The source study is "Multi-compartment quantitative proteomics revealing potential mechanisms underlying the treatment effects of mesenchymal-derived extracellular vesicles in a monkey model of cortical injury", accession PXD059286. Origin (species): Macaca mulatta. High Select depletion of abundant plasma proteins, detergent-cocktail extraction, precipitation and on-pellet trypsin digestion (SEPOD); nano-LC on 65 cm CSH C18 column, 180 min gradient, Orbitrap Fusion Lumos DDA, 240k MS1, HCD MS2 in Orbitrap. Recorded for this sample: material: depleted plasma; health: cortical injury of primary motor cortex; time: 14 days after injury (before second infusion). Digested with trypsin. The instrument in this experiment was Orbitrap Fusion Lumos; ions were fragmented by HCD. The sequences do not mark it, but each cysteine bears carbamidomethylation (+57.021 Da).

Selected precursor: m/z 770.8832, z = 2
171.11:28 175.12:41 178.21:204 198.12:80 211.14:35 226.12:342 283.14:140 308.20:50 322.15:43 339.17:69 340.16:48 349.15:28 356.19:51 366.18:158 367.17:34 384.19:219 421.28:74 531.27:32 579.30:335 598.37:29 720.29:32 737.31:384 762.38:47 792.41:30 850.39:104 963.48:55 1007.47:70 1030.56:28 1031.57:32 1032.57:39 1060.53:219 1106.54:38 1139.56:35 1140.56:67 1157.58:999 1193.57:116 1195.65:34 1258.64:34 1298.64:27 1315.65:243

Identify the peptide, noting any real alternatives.
PQGTPPLLPMSCSR
Estimated probability: 0.99

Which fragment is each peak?
175.12 is y1; 198.12 is a2; 211.14 is internal-PL; 226.12 is b2; 283.14 is b3; 308.20 is internal-PPL; 356.19 is a4; 366.18 is b4-H2O; 384.19 is b4; 421.28 is internal-PPLL; 579.30 is y10++; 720.29 is y6-NH3; 737.31 is y6; 762.38 is p-NH3++; 850.39 is y7; 963.48 is y8; 1060.53 is y9; 1139.56 is y10-H2O; 1140.56 is y10-NH3; 1157.58 is y10; 1258.64 is y11; 1315.65 is y12

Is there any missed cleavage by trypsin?
No missed cleavages.

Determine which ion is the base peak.
The annotation at m/z 1157.58 is y10, which stands for the last 10 residues (PPLLPMSCSR), charge 1+.

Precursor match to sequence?
Since the calculated m/z is 770.8842, the error works out to -1.2 ppm.

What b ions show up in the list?
b2, b3 and b4.